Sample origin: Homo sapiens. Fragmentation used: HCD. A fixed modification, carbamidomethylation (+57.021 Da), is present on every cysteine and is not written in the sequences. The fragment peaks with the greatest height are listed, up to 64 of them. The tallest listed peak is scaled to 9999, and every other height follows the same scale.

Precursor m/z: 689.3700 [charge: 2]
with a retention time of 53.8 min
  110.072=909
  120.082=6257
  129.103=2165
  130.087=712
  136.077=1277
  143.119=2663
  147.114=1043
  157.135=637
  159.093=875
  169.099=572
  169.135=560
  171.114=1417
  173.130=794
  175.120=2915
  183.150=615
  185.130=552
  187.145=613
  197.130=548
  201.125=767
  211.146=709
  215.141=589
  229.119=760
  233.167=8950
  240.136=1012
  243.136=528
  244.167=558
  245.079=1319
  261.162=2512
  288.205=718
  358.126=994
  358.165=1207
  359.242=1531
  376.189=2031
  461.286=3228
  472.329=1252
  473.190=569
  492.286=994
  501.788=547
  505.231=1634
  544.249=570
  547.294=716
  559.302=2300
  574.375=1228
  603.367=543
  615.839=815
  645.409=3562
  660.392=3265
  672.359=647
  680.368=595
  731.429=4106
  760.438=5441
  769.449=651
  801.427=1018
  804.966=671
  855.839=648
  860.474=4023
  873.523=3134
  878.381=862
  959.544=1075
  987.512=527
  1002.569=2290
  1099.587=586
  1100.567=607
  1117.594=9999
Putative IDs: {"FIDELDAIGTKR": "50%", "FIDEIDAIGTKR": "50%"}
The sequence fits with Ile and with Leu.
What each peak is for the leading candidate: [(120.082, "F immonium"), (143.119, "internal-IG-28"), (157.135, "internal-AI-28"), (171.114, "internal-IG"), (175.120, "y1"), (185.130, "internal-AI"), (201.125, "internal-ID-28"), (215.141, "internal-EL-28"), (229.119, "internal-ID"), (233.167, "a2"), (243.136, "internal-EL"), (245.079, "internal-DE"), (261.162, "b2"), (358.165, "internal-IDE"), (376.189, "b3"), (461.286, "y4"), (473.190, "internal-DELD"), (501.788, "y9^2"), (505.231, "b4"), (559.302, "y10^2"), (574.375, "y5"), (615.839, "y11^2"), (645.409, "y6"), (680.368, "p-18^2"), (760.438, "y7"), (873.523, "y8"), (1002.569, "y9"), (1099.587, "y10-18"), (1100.567, "y10-17"), (1117.594, "y10")]